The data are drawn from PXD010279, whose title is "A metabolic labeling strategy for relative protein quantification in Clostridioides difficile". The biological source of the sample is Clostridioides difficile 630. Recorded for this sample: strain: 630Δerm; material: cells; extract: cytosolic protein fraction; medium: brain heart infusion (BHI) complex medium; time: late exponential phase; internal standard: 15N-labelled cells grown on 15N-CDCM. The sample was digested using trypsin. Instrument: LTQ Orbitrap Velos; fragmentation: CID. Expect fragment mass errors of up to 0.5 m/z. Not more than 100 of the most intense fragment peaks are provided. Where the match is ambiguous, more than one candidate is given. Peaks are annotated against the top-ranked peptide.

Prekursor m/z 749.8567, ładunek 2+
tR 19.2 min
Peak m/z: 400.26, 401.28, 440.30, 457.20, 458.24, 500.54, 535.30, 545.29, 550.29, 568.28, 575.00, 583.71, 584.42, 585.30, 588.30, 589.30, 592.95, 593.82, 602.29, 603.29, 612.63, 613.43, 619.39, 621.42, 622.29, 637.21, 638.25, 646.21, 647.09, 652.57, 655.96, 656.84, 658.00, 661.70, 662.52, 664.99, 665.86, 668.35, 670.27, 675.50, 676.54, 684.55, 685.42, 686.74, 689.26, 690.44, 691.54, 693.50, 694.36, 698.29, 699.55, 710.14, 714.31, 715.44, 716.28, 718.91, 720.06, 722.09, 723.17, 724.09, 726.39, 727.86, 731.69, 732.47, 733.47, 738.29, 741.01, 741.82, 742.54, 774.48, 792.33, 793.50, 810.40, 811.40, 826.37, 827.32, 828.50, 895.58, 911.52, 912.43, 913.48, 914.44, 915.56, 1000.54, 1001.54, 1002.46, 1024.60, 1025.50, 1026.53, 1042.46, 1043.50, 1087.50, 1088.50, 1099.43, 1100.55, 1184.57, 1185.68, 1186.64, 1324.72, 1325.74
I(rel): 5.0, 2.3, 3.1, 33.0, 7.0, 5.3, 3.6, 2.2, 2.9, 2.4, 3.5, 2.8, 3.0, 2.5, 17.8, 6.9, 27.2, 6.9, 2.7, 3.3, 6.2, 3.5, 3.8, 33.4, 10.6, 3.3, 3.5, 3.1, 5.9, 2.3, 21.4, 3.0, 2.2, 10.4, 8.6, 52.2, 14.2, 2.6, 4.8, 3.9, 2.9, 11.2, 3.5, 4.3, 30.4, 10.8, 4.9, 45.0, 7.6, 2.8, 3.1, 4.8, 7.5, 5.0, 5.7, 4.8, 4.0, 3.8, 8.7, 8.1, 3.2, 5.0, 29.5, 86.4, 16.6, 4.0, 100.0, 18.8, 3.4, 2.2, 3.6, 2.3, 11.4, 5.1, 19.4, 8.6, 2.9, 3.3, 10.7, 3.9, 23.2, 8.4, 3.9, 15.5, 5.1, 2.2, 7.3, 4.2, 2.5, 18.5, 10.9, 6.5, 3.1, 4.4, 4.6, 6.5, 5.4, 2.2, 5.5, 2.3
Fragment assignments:
- 400.26: y_3 +PQR
- 457.20: y_4 +G
- 588.30: y_5 +M
- 689.26: y_6 +T
- 826.37: y_7 +H
- 913.48: y_8 +S
- 1000.54: y_9 +S
- 1087.50: y_10 +S
- 1184.57: y_11 +P
- 592.95: y_11++
- 621.42: y_12++ +G
- 664.99: y_13++ +S
- 693.50: y_14++ +G
- 810.40: b_9
- 911.52: b_10 +T
- 1042.46: b_11 +M
- 1099.43: b_12 +G
- 1324.72: b_14 +PQ
- 655.96: y_13-H2O++
- 684.55: y_14-H2O++
- 568.28: b_7-H2O
- 792.33: b_9-H2O
- 741.01: prec-H2O++
- 458.24: y_4 M+1
- 589.30: y_5 M+1
- 690.44: y_6 M+1
- 793.50: b_9-H2O M+1
- 811.40: b_9 M+1
- 827.32: y_7 M+1
- 912.43: b_10 M+1
- 914.44: y_8 M+1
- 1001.54: y_9 M+1
- 1043.50: b_11 M+1
- 1088.50: y_10 M+1
- 1185.68: y_11 M+1
- 1325.74: b_14 M+1
Best hit: IGSGPSSSHTMGPQR - 99%
Modifications: none
Calculated mass: 1497.6994 Da
Matched intensity: 58%
Bond coverage: 13 of 14
Protein: L-serine dehydratase (sdaB, Q17ZW7)
Protein positions: 10-24